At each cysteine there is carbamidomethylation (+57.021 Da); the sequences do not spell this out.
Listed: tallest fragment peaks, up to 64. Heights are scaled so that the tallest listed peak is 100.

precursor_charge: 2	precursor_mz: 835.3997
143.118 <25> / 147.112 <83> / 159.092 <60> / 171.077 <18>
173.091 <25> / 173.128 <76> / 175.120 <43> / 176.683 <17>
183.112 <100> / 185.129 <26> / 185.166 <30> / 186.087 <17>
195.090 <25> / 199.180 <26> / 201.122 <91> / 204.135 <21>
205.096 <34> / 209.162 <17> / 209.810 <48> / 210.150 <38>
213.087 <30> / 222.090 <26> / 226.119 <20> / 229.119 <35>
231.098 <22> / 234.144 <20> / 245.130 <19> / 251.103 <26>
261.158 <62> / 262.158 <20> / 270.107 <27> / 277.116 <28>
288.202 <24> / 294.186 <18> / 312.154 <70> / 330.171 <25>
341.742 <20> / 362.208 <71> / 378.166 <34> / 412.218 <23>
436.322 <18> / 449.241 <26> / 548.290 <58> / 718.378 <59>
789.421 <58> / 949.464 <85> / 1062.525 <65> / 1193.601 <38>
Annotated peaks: y1 +K = 147.112 | y2 +G = 204.135 | y3 +G = 261.158 | y4 +T = 362.208 | y5 +W = 548.290 | y7 +GL = 718.378 | y8 +A = 789.421 | y9 +C = 949.464 | y10 +L = 1062.525 | y11 +M = 1193.601 | b2 +VT = 201.122 | b3 +E = 330.171 | b2-H2O = 183.112 | b3-H2O = 312.154 | a2 = 173.128 | internal TE-H2O = 213.087 | internal TE = 231.098 | internal TEF = 378.166 | immonium W = 159.092
Suggested sequence: VTEFMLCAGLWTGGK
Conf.: 0.90
Lower-ranked matches: -
Error: -9.3 ppm | Bonds covered: 12 of 14 | Species: Homo sapiens | Observed mass: 1668.785 Da | Order not shown by the fragments: V1-T2, G9-L10

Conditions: The sample analysed here came from Homo sapiens. Conditions of this sample: material: spermatozoa; clinical group: healthy normozoospermic fertile. The digest was prepared with trypsin. For these measurements the instrument was Q Exactive HF.